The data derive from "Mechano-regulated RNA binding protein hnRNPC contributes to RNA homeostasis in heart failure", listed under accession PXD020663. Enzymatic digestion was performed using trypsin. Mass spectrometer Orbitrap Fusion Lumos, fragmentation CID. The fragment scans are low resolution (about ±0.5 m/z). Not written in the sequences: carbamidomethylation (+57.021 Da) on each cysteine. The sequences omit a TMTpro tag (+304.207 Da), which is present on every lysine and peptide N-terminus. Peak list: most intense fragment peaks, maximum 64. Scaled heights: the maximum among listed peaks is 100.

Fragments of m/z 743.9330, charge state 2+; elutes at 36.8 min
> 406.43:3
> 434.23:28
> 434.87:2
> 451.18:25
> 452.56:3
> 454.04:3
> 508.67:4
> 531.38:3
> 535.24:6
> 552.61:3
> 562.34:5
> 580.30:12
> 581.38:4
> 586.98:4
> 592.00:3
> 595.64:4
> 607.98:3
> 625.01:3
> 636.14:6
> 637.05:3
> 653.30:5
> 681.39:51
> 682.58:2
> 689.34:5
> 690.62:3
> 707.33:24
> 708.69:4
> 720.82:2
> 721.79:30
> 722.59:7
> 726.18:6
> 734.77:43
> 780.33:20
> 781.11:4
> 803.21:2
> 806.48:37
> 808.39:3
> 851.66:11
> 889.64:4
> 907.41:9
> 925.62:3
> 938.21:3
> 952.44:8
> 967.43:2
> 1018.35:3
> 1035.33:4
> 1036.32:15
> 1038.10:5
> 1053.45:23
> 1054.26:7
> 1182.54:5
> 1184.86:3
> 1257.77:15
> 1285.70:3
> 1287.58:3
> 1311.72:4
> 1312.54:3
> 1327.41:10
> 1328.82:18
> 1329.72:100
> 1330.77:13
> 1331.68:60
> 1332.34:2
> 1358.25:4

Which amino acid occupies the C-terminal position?
K = lysine.

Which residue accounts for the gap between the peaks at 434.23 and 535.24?
Difference 101.01, in line with threonine (T) (residue mass 101.05).

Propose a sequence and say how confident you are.
1) ETTAVTEK (0.99)

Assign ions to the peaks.
681.39 is y3, 734.77 is precursor-H2O++, 806.48 is b5, 434.23 is b1, 451.18 is y1, 707.33 is b4, 1053.45 is y7, 780.33 is y4, 1036.32 is b7, 580.30 is y2, 851.66 is y5, 907.41 is b6, 952.44 is y6, 1054.26 is y7 iso1, 636.14 is b3, 535.24 is b2, 562.34 is y2-H2O, 689.34 is b4-H2O, 581.38 is y2 iso1, 1018.35 is b7-H2O, 637.05 is b3 iso1, 682.58 is y3 iso1

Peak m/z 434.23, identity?
Ion b1 is the peak at m/z 434.23: the first residue (E), charge 1+.

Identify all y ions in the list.
y1, y2, y3, y4, y5, y6 and y7.

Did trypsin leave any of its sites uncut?
Count: 0.

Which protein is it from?
Titin (TTN, Q8WZ42), residues 1041 to 1048.